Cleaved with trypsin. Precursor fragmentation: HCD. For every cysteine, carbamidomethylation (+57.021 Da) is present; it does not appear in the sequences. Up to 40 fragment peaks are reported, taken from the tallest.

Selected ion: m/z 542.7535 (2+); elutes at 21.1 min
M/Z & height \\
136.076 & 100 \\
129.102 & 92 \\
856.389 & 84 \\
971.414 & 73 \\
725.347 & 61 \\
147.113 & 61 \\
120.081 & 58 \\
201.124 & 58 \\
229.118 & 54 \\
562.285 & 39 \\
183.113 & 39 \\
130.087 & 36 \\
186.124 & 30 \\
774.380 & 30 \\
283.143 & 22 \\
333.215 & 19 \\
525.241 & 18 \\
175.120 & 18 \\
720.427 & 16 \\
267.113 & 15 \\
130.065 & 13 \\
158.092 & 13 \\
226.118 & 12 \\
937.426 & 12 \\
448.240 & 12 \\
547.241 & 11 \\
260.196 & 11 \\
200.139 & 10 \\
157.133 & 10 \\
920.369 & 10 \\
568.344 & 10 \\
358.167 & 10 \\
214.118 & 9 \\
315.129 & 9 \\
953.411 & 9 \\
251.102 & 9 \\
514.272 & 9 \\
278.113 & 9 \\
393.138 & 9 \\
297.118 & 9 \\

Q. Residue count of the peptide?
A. The peptide is 9 residues long.

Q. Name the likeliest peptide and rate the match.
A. LDMYNDSVK (confidence 99%)

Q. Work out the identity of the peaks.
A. y1-H2O = 129.10, y1-NH3 = 130.09, immonium Y = 136.08, y1 = 147.11, a2 = 201.12, b2 = 229.12, YN internal = 278.11, y3 = 333.22, y4 = 448.24, y5 = 562.29, y6 = 725.35, y7 = 856.39, y8-H2O = 953.41, y8 = 971.41

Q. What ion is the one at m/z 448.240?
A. At m/z 448.240: y4, corresponding to the last 4 residues (DSVK), charge 1+.

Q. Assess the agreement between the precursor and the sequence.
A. m/z calculated: 542.7526. Resulting error: +1.6 ppm.